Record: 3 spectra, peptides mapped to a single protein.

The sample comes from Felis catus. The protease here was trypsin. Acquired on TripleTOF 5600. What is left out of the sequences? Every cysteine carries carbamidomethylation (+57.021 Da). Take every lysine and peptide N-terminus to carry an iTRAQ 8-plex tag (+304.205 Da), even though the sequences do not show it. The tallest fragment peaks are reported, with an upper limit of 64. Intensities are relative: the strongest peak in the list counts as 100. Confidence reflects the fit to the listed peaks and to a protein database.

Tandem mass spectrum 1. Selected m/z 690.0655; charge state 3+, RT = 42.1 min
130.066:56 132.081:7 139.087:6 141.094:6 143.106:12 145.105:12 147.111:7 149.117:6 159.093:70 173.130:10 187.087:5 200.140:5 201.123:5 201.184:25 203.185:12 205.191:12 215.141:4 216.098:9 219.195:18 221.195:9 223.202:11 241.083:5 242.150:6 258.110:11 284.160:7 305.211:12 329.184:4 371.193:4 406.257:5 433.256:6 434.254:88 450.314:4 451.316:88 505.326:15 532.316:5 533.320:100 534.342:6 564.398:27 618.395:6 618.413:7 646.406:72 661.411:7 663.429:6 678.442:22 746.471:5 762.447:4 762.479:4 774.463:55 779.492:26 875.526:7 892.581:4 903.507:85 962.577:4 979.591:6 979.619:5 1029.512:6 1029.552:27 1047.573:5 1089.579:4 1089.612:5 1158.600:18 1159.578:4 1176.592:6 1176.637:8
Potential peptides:
1. EVIQEWSLTNIK	0.99
Peaks accounted for:
* 451.316 = y_1
* 564.398 = y_2
* 678.442 = y_3
* 779.492 = y_4
* 892.581 = y_5
* 979.619 = y_6
* 434.254 = b_1
* 533.320 = b_2
* 646.406 = b_3
* 774.463 = b_4
* 903.507 = b_5
* 1089.579 = b_6
* 661.411 = y_3-NH3
* 962.577 = y_6-NH3
* 1158.600 = b_7-H2O
* 1159.578 = b_7-NH3
* 406.257 = a_1
* 505.326 = a_2
* 618.413 = a_3
* 746.471 = a_4
* 173.130 = internal SL-CO
* 201.123 = internal SL
* 216.098 = internal TN
* 242.150 = internal IQ
* 258.110 = internal QE
* 329.184 = internal LTN
* 371.193 = internal IQE
* 159.093 = imm(W)
* 305.211 = whole tag

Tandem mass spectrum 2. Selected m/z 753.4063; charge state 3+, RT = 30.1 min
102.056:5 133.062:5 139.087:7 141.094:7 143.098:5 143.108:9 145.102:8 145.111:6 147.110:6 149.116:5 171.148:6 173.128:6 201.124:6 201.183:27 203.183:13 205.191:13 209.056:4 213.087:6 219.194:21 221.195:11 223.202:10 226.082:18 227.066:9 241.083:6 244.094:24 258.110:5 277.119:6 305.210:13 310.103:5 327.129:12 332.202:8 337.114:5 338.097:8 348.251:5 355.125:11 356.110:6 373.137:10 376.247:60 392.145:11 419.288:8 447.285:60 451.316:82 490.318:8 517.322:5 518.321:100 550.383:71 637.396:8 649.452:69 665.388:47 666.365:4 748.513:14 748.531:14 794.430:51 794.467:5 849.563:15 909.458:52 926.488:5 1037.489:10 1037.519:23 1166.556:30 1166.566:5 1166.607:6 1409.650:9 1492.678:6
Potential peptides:
1. AAAFEDQENETVVVK	0.99
Peaks accounted for:
* 451.316 = y_1
* 550.383 = y_2
* 649.452 = y_3
* 748.513 = y_4
* 849.563 = y_5
* 376.247 = b_1
* 447.285 = b_2
* 518.321 = b_3
* 665.388 = b_4
* 794.430 = b_5
* 909.458 = b_6
* 1037.519 = b_7
* 1166.566 = b_8
* 1409.650 = b_10
* 1492.678 = b_11-H2O
* 348.251 = a_1
* 419.288 = a_2
* 637.396 = a_4
* 173.128 = internal TV-CO
* 201.124 = internal TV
* 244.094 = internal DQ
* 277.119 = internal FE
* 392.145 = internal FED
* 305.210 = whole tag

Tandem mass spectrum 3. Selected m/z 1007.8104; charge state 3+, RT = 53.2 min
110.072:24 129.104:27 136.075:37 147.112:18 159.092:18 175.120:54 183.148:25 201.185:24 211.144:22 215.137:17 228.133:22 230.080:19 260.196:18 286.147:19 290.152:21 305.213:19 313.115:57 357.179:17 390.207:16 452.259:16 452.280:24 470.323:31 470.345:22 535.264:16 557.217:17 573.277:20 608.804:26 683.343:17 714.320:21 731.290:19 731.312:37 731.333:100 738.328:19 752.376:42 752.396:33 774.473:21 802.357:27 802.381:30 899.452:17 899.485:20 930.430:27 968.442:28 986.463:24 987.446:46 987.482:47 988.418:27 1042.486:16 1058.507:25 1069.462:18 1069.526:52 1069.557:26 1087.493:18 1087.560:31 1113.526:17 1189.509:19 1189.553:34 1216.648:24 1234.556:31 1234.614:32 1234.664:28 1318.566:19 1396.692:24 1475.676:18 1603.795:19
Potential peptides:
1. FGQDFSTFLEAGVEMAGQAPSQEDR	0.99
Peaks accounted for:
* 175.120 = y_1
* 290.152 = y_2
* 731.333 = y_6
* 802.357 = y_7
* 930.430 = y_8
* 987.446 = y_9
* 1058.507 = y_10
* 1189.509 = y_11
* 1318.566 = y_12
* 452.280 = b_1
* 752.396 = b_4
* 899.452 = b_5
* 1234.614 = b_8
* 1069.526 = b_7-H2O
* 228.133 = internal AGV
* 357.179 = internal EAGV
* 557.217 = internal PSQED
* 305.213 = whole tag

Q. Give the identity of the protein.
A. Talin 1 (TLN1, A0ABI7X3Y4).